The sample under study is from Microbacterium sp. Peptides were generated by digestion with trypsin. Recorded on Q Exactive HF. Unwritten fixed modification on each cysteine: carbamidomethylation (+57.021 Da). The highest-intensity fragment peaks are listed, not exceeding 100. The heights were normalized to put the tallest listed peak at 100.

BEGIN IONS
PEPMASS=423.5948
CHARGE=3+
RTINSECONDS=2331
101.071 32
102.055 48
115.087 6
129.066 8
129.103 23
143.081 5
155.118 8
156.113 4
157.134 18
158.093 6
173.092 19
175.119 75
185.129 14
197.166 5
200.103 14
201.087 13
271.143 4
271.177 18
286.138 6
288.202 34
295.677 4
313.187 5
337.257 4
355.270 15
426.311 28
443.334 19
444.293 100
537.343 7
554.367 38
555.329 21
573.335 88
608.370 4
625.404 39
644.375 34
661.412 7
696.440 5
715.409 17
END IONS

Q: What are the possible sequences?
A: KLIAQAAEGVLR
Estimated confidence: 0.99

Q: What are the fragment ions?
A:
  175.119 y1
  288.202 y2
  444.293 y4
  573.335 y5
  644.375 y6
  715.409 y7
  355.270 b3
  426.311 b4
  554.367 b5
  625.404 b6
  696.440 b7
  158.093 y1-NH3
  271.177 y2-NH3
  555.329 y5-H2O
  337.257 b3-H2O
  537.343 b5-NH3
  115.087 internal AA-CO
  143.081 internal AA
  157.134 internal IA-CO
  173.092 internal AE-CO
  185.129 internal IA
  200.103 internal AQ
  201.087 internal AE
  286.138 internal EGV
  313.187 internal IAQ
  101.071 immonium Q
  102.055 immonium E

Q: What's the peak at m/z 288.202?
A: Assignment for m/z 288.202: y2, i.e. the last 2 residues (LR), charge 1+.

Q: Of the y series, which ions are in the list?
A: y1, y2, y4, y5, y6 and y7.

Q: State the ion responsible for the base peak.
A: The signal at m/z 444.293 is annotated y4: the last 4 residues (GVLR), charge 1+.